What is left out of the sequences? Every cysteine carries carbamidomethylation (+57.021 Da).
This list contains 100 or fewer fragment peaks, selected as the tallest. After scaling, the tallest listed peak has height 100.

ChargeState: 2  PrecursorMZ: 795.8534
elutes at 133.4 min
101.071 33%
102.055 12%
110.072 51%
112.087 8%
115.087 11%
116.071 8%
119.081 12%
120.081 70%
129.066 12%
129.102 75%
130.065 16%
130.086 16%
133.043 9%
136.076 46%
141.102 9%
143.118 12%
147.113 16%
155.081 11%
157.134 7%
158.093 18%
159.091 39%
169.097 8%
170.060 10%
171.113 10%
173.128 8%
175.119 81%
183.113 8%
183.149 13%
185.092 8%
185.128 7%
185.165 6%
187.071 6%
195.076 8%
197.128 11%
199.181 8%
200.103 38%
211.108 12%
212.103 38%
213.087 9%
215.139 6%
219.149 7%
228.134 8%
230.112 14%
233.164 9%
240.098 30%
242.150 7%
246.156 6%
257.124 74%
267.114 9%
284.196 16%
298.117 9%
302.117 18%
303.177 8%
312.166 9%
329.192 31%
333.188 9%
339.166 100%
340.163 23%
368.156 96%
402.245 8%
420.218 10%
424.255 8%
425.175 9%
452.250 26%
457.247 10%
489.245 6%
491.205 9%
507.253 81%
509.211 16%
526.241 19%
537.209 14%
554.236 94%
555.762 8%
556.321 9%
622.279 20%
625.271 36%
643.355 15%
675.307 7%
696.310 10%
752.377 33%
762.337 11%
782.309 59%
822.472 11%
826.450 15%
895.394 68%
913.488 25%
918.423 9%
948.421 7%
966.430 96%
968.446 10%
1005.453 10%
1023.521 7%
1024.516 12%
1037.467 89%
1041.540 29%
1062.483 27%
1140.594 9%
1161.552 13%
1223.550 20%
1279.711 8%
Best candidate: [-17.0265]-QGAQWAALCDSSSAR, high
PTMs: cyclisation to pyroglutamate on the N-terminus; Calculated monoisotopic mass: 1589.6893 Da; Share of listed intensity explained: 51%; Protein: T-cell surface glycoprotein CD5 (CD5, P06127); Location: 293-307; Stretches of unproven order: Q1-A3
Interpreted peaks:
101.071: immonium Q
112.087: immonium R-NH3
129.066: GA internal
133.043: immonium C(cam)
157.134: AL-CO internal
158.093: y1-NH3
159.091: immonium W
175.119: y1
185.128: AL internal
200.103: AQ internal
212.103: a3
240.098: b3
246.156: y2
257.124: GAQ internal
333.188: y3
340.163: a4
368.156: b4
420.218: y4
489.245: y5-H2O
507.253: y5
526.241: a5
537.209: b5-NH3
554.236: b5
622.279: y6
625.271: b6
696.310: b7
782.309: y7
895.394: y8
948.421: y9-H2O
966.430: y9
1037.467: y10
1223.550: y11

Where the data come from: The sample originates from Homo sapiens. The protease used was trypsin. Peptides were fragmented with HCD.